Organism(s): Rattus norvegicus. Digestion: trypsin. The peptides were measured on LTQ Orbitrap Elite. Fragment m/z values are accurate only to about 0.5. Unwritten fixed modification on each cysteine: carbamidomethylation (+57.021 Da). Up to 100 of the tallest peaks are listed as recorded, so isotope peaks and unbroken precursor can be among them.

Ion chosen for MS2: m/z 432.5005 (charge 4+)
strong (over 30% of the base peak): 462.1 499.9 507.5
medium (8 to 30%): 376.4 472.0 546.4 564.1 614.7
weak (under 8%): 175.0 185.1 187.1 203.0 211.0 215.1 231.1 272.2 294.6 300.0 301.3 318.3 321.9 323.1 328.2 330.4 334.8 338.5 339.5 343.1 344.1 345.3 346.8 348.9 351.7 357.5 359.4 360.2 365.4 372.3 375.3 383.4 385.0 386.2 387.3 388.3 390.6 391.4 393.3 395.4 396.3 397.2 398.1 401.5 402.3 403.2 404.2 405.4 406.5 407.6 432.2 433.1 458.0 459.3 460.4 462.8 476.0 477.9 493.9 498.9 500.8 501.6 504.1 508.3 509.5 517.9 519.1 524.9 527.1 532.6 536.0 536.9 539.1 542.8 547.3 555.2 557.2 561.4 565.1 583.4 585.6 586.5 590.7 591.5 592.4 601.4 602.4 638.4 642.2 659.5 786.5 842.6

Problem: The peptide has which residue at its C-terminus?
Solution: Arginine (R).

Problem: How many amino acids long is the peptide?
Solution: 15 residues long.

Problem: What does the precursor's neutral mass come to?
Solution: Computed: 1725.973 Da. Method: (m/z − 1.00728) × 4.

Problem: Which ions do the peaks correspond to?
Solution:
786.5: y7+
507.5: y9++
564.1: y10++
376.4: y10+++
614.7: y11++
387.3: b3+
601.4: b5+
602.4: b5+ isotope

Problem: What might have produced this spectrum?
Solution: RTEITIVKPQESGLR [0.95]